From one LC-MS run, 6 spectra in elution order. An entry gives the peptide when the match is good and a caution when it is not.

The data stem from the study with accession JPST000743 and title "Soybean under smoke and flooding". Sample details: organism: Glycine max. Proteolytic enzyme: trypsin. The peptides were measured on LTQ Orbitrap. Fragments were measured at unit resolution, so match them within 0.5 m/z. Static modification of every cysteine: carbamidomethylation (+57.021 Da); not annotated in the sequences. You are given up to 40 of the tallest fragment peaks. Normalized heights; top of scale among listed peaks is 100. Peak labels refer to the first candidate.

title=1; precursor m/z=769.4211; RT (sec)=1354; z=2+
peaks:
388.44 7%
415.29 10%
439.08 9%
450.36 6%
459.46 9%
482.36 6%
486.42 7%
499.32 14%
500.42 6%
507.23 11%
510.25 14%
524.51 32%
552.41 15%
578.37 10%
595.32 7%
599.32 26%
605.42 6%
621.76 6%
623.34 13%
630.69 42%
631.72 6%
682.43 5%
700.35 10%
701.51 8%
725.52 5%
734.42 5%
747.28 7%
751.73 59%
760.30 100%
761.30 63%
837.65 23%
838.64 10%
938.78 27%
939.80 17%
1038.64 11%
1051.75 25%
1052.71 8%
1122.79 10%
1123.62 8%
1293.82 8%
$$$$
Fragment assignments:
- y5, 499.32
- y8, 837.65
- y9, 938.78
- y10, 1051.75
- y11, 1122.79
- y12^2, 630.69
- b3, 415.29
- b4, 486.42
- b5, 599.32
- b6, 700.35
- b9, 1038.64
- b12, 1293.82
- y5-17, 482.36
- b6-18, 682.43
- parent-18^2, 760.30
- y8 iso1, 838.64
- y9 iso1, 939.80
- y10 iso1, 1052.71
- y11 iso1, 1123.62
Match: YNHAITPLKPSAPK via the M+1 peak
Reliability: 0.30
Other possibilities: -

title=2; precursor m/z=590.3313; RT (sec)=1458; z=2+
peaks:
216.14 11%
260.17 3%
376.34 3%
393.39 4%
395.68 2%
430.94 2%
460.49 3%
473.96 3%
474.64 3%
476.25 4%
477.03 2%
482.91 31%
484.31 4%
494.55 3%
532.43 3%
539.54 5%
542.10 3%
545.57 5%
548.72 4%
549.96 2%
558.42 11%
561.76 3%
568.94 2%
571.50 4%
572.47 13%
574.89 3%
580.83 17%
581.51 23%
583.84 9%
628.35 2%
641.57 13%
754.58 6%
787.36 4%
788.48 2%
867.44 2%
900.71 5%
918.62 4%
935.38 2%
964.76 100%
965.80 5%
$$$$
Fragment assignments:
- y3, 393.39
- y4, 494.55
- y5, 641.57
- y6, 754.58
- y8, 964.76
- y8^2, 482.91
- b2, 216.14
- b5, 539.54
- b8, 918.62
- y3-17, 376.34
- b8-18, 900.71
- parent-18^2, 581.51
- y8 iso1, 965.80
Match: SKPIIFTMSR
Reliability: 0.90
Other possibilities: -

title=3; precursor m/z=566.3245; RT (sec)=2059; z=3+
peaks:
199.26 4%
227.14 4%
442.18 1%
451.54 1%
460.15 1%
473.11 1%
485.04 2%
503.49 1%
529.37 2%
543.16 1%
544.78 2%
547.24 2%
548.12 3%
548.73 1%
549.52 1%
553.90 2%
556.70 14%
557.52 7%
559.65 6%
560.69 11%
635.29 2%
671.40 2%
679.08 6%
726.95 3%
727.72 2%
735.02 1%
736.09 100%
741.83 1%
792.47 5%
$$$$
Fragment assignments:
- y15^2, 736.09
- y16^2, 792.47
- y15-18^2, 726.95
- parent-18^3, 560.69
Match: ILGIGTGIASSETPRPK
Reliability: 0.85
Other possibilities: -
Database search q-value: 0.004

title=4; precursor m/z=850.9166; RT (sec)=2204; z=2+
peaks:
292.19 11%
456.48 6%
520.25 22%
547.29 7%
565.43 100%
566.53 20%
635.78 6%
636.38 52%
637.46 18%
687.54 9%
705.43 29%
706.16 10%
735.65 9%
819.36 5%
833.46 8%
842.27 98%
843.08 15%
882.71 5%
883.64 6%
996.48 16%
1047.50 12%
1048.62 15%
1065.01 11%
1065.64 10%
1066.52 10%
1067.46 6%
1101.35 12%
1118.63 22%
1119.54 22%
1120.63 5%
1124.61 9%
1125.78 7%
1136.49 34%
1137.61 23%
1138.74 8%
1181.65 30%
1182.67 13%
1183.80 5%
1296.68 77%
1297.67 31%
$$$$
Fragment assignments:
- y5, 565.43
- y6, 636.38
- y7, 735.65
- y8, 882.71
- y9, 996.48
- y11, 1124.61
- y12, 1181.65
- y13, 1296.68
- b3, 292.19
- b5, 520.25
- b8, 705.43
- b9, 819.36
- b11, 1065.64
- b12, 1136.49
- y5-18, 547.29
- b8-18, 687.54
- b11-18, 1047.50
- b11-17, 1048.62
- b12-18, 1118.63
- parent-18^2, 842.27
- y5 iso1, 566.53
- y6 iso1, 637.46
- y11 iso1, 1125.78
- b12 iso1, 1137.61
- y12 iso1, 1182.67
- y13 iso1, 1297.67
Match: YGALN(deam)GGANFVAPGYTK
Reliability: 0.99
Other possibilities: -
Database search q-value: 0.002

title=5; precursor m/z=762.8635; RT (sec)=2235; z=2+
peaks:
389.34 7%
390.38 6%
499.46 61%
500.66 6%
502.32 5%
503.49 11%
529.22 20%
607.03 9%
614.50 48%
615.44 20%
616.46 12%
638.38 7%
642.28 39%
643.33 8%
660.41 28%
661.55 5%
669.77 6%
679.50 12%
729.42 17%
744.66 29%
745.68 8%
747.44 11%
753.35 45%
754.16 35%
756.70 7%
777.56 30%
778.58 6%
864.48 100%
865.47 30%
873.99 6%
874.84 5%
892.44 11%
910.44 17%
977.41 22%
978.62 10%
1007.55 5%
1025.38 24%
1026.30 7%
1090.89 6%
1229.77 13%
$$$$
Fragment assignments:
- y4, 499.46
- y5, 614.50
- y6, 777.56
- y6^2, 389.34
- y7, 864.48
- y8, 977.41
- y9, 1090.89
- b6, 660.41
- b7, 747.44
- b8, 910.44
- b9, 1025.38
- b5-18, 529.22
- b6-18, 642.28
- b7-18, 729.42
- b8-18, 892.44
- b9-18, 1007.55
- parent-18^2, 753.35
- y4 iso1, 500.66
- y5 iso1, 615.44
- b6-18 iso1, 643.33
- b6 iso1, 661.55
- y6 iso1, 778.58
- y7 iso1, 865.47
- b9 iso1, 1026.30
Match: ESGCLLSYDPNLR via the M+1 peak
Reliability: 0.85
Other possibilities: ESGCILSYDPNLR via the M+1 peak (confidence 0.10)
The sequence fits with Ile and with Leu.
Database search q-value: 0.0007

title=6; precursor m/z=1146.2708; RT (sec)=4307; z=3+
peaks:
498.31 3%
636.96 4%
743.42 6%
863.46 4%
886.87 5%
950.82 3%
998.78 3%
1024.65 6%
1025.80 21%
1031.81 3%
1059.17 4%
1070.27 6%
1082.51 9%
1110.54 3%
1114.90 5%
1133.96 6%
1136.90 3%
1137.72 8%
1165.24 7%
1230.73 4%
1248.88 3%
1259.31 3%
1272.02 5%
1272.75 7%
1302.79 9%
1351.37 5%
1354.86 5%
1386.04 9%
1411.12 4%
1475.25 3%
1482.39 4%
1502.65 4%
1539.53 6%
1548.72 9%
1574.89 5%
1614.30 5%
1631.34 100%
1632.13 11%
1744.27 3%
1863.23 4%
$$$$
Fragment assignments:
- y7, 863.46
- y11, 1272.75
- y11^2, 636.96
- y12, 1386.04
- y24^2, 1259.31
- y25^2, 1302.79
- y29^2, 1502.65
- b21^2, 1025.80
- b22^2, 1082.51
- b29^2, 1475.25
- b30^2, 1539.53
- b31^2, 1574.89
- b32^2, 1631.34
Match: YVAVGNEVSPVGGSSSVAQYVLPAIQNVYQAIR via the M+1 peak
Reliability: 0.60
Other possibilities: -